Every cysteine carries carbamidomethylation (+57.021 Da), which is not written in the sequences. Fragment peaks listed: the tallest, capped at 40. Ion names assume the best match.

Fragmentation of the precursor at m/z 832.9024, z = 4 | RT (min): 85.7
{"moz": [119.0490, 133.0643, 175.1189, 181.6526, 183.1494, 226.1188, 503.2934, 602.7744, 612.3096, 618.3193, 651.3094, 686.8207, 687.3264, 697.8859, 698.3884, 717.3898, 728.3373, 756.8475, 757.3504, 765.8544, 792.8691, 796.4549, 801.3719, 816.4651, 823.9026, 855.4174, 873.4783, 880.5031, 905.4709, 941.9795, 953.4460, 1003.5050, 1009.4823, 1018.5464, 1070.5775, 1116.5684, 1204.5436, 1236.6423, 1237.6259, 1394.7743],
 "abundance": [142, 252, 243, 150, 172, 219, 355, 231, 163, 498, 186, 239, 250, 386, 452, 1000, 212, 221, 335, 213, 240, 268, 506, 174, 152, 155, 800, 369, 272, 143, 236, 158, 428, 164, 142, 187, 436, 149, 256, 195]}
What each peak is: 175.1189 y1 +R | 503.2934 y5 | 618.3193 y6 +D | 717.3898 y7 +V | 816.4651 y8 +V | 873.4783 y9 +G | 1116.5684 y11 +NE | 1204.5436 b10 | 602.7744 b10^2 | 686.8207 b12^2 +PA | 765.8544 b14^2 +TG | 801.3719 b15^2 +A | 728.3373 b13-H2O^2 | 756.8475 b14-H2O^2 | 226.1188 internal GAP | 687.3264 b12^2 iso1 | 757.3504 b14-H2O^2 iso1
Best hit: WHISHADLEDPATGAPLATNDNEGVVDSAAVR
Probability correct: 0.90
Lower-ranked matches: -
Formula: C142H218N42O51
Calculated mass: 3327.5756 Da
Mass error: +1.5 ppm
Matched intensity: 54%
Bonds covered: 11 of 31
Species: Mycobacterium tuberculosis
Observed mass: 3327.580 Da

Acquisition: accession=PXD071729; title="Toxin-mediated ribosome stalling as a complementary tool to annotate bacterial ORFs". Taxon: Mycobacterium tuberculosis H37Rv. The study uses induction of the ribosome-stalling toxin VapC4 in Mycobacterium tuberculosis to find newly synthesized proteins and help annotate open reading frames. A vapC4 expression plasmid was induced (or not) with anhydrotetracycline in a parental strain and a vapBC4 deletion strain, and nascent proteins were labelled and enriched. Protein digestion was performed with trypsin. Analysis was carried out on Orbitrap Eclipse.